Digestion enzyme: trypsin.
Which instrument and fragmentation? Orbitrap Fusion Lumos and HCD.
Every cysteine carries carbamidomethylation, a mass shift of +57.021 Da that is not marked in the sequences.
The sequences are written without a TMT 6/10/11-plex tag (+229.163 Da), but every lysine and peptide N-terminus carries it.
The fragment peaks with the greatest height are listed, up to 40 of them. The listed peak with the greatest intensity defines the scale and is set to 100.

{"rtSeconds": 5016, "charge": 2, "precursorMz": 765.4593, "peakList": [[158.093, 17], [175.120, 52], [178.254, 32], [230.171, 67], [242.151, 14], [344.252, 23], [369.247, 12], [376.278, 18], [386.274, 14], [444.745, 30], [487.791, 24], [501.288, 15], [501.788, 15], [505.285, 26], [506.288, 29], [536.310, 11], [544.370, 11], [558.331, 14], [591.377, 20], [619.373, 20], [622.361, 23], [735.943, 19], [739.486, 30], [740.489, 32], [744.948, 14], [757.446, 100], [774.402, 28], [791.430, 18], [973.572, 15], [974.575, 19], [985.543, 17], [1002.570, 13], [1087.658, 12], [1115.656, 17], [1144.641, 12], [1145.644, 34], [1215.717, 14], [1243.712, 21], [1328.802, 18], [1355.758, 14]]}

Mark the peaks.
230.171 -> intact tag, 175.120 -> y1+, 444.745 -> b5++, 739.486 -> y6+, 774.402 -> b4-NH3+, 791.430 -> b4+, 158.093 -> y1-NH3+, 501.788 -> b6++ iso1, 501.288 -> b6++, 386.274 -> b1+, 1144.641 -> y9+

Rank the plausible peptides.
{"RFEEPILQIR": 0.99}

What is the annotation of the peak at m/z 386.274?
The ion b1+ accounts for m/z 386.274: the first residue (R), charge 1+.

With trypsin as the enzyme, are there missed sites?
1 skipped, after R1.

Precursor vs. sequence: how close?
With a calculated m/z of 765.4537, the error comes to +7.3 ppm.